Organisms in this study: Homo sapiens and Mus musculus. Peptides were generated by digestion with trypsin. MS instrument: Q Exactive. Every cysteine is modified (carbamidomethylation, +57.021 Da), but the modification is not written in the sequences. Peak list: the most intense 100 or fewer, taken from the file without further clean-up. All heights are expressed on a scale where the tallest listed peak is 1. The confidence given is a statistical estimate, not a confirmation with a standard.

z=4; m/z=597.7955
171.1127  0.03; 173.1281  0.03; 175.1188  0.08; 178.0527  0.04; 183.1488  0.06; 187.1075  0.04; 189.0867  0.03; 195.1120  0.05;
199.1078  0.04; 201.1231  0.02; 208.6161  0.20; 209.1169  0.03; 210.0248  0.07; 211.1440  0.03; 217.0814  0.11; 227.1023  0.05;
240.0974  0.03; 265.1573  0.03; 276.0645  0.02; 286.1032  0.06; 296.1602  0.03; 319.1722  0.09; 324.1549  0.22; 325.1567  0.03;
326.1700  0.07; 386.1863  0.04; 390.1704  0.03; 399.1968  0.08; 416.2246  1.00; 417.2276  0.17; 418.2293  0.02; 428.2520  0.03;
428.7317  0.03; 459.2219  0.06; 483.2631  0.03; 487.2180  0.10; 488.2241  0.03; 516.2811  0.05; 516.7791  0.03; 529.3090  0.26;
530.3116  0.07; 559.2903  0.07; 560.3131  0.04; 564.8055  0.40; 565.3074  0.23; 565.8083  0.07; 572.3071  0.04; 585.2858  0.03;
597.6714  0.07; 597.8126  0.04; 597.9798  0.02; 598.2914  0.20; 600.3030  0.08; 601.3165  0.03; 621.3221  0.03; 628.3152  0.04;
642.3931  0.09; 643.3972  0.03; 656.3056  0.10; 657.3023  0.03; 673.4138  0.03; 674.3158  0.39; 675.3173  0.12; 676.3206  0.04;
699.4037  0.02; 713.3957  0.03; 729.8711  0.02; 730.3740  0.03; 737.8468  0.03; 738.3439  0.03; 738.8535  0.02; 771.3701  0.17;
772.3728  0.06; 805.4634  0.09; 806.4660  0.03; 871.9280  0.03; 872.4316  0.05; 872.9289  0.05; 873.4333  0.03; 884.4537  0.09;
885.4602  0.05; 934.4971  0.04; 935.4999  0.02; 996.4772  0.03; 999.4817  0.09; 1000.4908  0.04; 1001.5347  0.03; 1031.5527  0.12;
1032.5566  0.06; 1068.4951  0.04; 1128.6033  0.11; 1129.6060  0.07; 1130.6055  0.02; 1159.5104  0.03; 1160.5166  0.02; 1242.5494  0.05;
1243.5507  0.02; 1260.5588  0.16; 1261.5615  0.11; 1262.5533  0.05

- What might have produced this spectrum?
  1. KGLEMDPIDCTPPEYILPGSR (firm)

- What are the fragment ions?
  y4: 416.2246
y10++: 564.8055
b6: 674.3158
y5: 529.3090
y10++ isotope: 565.3074
internal PPE: 324.1549
y4++: 208.6161
y4 isotope: 417.2276
b7: 771.3701
b11: 1260.5588
b6 isotope: 675.3173
y9: 1031.5527
y10: 1128.6033
b11 isotope: 1261.5615
internal PPEY: 487.2180
b6-H2O: 656.3056
b8: 884.4537
y6: 642.3931
y7: 805.4634
b9: 999.4817
y3: 319.1722
internal PPEYI: 600.3030
y1: 175.1188
y4-NH3: 399.1968
b5: 559.2903
y10++ 2nd isotope: 565.8083
internal DPI: 326.1700
y10 isotope: 1129.6060
y5 isotope: 530.3116
b7 isotope: 772.3728
internal PI-CO: 183.1488
y9 isotope: 1032.5566
b8 isotope: 885.4602
y9++: 516.2811
internal PP: 195.1120
internal PE: 227.1023
b11-H2O: 1242.5494
b6 2nd isotope: 676.3206
y8: 934.4971
b7++: 386.1863
b9 isotope: 1000.4908
internal TP: 199.1078
internal TPP: 296.1602
internal GL: 171.1127
b4: 428.2520
internal PPE isotope: 325.1567
y9++ isotope: 516.7791
y4++ isotope: 209.1169
y7 isotope: 806.4660
b10: 1159.5104
internal PPEY isotope: 488.2241
y6 isotope: 643.3972
y5++: 265.1573
internal PI: 211.1440
y10 2nd isotope: 1130.6055
y4 2nd isotope: 418.2293
internal DC: 276.0645
y8 isotope: 935.4999
b11-H2O isotope: 1243.5507
b10 isotope: 1160.5166